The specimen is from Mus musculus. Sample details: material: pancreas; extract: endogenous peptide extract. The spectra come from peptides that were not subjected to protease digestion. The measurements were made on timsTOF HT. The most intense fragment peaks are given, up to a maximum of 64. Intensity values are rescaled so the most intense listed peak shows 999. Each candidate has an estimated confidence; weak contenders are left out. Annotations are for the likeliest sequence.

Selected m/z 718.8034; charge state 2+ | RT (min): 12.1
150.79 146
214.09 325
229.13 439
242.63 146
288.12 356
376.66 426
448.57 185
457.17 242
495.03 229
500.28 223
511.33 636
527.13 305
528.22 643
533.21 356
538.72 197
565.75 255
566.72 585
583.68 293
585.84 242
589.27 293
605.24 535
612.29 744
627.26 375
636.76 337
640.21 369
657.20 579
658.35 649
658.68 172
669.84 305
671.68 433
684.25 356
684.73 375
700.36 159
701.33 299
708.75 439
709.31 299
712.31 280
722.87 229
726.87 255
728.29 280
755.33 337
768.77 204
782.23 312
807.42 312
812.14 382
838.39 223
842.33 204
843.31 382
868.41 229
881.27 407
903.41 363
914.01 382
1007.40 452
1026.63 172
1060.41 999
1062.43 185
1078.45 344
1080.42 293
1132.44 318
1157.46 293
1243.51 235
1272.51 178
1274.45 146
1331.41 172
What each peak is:
1007.40: y8
1078.45: y9
288.12: b3
1060.41: b10
1157.46: b11
1132.44: y10-NH3
566.72: y10-NH3++
627.26: b12-H2O++
Suggested sequence: SEAAADREDDPNF (0.99)
Mods: none
Chemical formula: C58H85N17O26
Calculated monoisotopic mass: 1435.5852 Da
Precursor error: +4.9 ppm
Bonds covered: 5 of 12
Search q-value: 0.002
Species: Mus musculus